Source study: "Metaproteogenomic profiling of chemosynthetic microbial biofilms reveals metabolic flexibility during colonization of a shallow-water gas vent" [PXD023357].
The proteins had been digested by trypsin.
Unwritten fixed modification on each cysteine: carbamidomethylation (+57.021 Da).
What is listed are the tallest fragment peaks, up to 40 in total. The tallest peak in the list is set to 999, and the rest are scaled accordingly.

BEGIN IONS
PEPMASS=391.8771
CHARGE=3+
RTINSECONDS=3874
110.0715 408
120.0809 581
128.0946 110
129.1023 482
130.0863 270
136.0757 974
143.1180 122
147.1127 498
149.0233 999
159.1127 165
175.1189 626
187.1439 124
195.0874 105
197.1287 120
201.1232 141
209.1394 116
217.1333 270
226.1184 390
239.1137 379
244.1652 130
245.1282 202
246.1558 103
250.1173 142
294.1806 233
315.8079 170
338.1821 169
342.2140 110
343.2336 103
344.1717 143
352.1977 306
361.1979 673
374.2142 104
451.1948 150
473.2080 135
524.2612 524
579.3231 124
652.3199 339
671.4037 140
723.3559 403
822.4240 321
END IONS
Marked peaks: 175.1189: y1+, 361.1979: y2+, 524.2612: y3+, 652.3199: y5+, 723.3559: y6+, 822.4240: y7+, 352.1977: b3+, 579.3231: b6+, 344.1717: y2-NH3+, 197.1287: b2-H2O+, 217.1333: b4-H2O++, 187.1439: a2+, 239.1137: TH internal, 338.1821: THV internal, 110.0715: Imm-H, 136.0757: Imm-Y
Sequence: LTHVAGAYWR [confident]
PTMs: none | Chemical formula: C55H80N16O13 | Bond coverage: 7 of 9 | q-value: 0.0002 | Observed mass: 1172.609 Da